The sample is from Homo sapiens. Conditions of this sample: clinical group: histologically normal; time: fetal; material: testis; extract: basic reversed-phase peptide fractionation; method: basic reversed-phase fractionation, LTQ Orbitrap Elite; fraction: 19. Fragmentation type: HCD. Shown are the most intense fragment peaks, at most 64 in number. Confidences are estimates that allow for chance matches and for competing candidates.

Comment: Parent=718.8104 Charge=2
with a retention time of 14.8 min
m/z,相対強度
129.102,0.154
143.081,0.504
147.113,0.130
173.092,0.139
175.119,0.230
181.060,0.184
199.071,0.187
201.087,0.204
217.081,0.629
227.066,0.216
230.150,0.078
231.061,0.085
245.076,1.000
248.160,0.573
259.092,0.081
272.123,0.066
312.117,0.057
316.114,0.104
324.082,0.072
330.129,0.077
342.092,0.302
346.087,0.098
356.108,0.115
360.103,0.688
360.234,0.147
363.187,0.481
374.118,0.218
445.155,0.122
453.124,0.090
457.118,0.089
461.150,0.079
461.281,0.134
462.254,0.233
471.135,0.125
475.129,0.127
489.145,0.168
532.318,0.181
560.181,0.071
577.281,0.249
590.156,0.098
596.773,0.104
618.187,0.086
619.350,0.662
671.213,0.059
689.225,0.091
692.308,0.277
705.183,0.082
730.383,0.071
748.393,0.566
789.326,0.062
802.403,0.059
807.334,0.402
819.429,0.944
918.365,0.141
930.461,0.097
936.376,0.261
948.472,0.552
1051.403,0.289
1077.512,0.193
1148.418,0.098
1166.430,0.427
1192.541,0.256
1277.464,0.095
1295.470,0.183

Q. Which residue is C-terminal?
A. The residue is arginine (R).

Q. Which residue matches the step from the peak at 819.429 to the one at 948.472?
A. The gap equals 129.043 and corresponds to glutamate (E), which has a residue mass of 129.043.

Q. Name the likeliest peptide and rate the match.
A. DEDEEAESATGKR
Estimated probability: 0.99

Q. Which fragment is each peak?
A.
| m/z | ion |
|---|---|
| 245.076 | b2 |
| 819.429 | y8 |
| 360.103 | b3 |
| 619.350 | y6 |
| 217.081 | a2 |
| 748.393 | y7 |
| 948.472 | y9 |
| 342.092 | b3-H2O |
| 1192.541 | y11 |
| 175.119 | y1 |
| 374.118 | int(EDE) |
| 227.066 | b2-H2O |
| 201.087 | int(EA) |
| 1077.512 | y10 |
| 532.318 | y5 |
| 489.145 | b4 |
| 360.234 | y3 |
| 173.092 | int(AT) |
| 461.281 | y4 |
| 471.135 | b4-H2O |
| 445.155 | int(DEEA) |
| 356.108 | int(EDE-H2O) |
| 596.773 | y11++ |
| 930.461 | y9-H2O |
| 689.225 | b6 |
| 618.187 | b5 |
| 259.092 | int(EE) |
| 461.150 | a4 |
| 330.129 | int(EEA) |
| 730.383 | y7-H2O |
| 802.403 | y8-NH3 |
| 671.213 | b6-H2O |
| 312.117 | int(EEA-H2O) |

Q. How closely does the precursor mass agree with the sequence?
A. Computed m/z 718.8104, giving 0.0 ppm error.